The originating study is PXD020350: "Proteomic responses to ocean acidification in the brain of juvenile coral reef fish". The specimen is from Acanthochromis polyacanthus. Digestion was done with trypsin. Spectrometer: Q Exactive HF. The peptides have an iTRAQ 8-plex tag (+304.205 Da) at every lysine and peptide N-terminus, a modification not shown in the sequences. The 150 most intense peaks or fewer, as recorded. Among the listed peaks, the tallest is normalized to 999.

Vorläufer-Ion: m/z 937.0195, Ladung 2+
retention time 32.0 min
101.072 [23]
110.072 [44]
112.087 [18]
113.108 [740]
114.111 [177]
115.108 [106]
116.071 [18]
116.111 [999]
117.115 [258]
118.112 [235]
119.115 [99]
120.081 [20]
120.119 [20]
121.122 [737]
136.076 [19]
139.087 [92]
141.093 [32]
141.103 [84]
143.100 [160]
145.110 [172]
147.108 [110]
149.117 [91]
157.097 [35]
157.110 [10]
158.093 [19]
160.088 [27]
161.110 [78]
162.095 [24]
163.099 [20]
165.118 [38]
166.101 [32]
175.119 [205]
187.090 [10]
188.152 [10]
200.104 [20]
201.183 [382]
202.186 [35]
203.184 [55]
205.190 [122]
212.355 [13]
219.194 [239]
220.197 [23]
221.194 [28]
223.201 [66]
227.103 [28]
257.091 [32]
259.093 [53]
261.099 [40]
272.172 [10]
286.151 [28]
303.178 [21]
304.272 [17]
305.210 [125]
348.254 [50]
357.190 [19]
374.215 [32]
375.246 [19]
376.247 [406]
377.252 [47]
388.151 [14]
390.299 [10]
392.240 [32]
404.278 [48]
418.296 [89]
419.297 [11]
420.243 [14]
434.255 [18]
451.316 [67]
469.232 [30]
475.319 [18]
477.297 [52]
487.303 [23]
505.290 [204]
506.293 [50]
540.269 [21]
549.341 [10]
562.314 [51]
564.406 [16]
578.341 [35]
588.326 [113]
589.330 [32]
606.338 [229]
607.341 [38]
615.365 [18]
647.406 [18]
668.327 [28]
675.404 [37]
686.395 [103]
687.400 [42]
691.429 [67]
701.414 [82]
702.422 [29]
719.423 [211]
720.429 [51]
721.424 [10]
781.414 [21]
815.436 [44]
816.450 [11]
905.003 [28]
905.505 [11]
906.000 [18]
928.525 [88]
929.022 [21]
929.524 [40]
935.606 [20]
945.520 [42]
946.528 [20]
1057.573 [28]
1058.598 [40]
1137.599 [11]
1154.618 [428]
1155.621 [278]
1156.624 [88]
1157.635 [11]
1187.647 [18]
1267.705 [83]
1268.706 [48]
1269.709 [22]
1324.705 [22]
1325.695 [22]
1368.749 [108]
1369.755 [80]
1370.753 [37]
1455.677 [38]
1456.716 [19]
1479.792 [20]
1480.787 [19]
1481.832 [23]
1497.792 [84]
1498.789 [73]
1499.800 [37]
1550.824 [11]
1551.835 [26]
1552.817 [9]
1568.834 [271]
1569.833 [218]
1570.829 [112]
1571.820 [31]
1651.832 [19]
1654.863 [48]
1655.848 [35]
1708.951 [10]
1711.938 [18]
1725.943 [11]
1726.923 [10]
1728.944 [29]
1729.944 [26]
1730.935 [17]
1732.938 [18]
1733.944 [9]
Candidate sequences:
1) AETLPEIEAQLAQR | 99%
PTMs: only the fixed ones; Molecular formula: C74[13C]7H137N22[15N]O27; Error: -0.8 ppm; Bonds covered: 13 of 13; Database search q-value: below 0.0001; Observed mass: 1872.024 Da; Order not shown by the fragments: none
Interpreted peaks: 116.11: tag reporter | 113.11: tag reporter | 121.12: tag reporter | 1154.62: y10 | 376.25: b1 | 1155.62: y10 iso1 | 117.12: tag reporter | 118.11: tag reporter | 606.34: b3 | 719.42: b4 | 175.12: y1 | 505.29: b2 | 114.11: tag reporter | 305.21: tag ion | 588.33: b3-H2O | 1368.75: y12 | 115.11: tag reporter | 686.40: y6 | 119.12: tag reporter | 1156.62: y10 iso2 | 928.53: y8 | 1497.79: y13 | 1267.71: y11 | 701.41: b4-H2O | 1369.76: y12 iso1 | 1498.79: y13 iso1 | 691.43: a4 | 477.30: a2 | 720.43: b4 iso1 | 506.29: b2 iso1 | 348.25: a1 | 1268.71: y11 iso1 | 377.25: b1 iso1 | 815.44: y7 | 945.52: b6 | 687.40: y6 iso1 | 1058.60: b7 | 929.52: y8 iso1 | 607.34: b3 iso1 | 1370.75: y12 iso2 | 1499.80: y13 iso2 | 578.34: a3 | 589.33: b3-H2O iso1 | 374.22: y3 | 469.23: int(PEIE) | 702.42: b4-H2O iso1 | 1057.57: y9 | 668.33: int(PEIEAQ) | 286.15: y2-NH3 | 227.10: int(PE) | 1481.83: b11-H2O | 101.07: imm. Q | 487.30: y4 | 1269.71: y11 iso2 | 540.27: int(PEIEA) | 303.18: y2 | 120.12: tag reporter | 1479.79: y13-H2O | 200.10: int(AQ) | 946.53: b6 iso1 | 357.19: y3-NH3 | 158.09: y1-NH3 | 1480.79: y13-H2O iso1 | 112.09: imm. R-NH3 | 615.37: y5 | 1187.65: b8 | 1157.64: y10 iso3 | 1137.60: y10-NH3 | 157.11: y1-H2O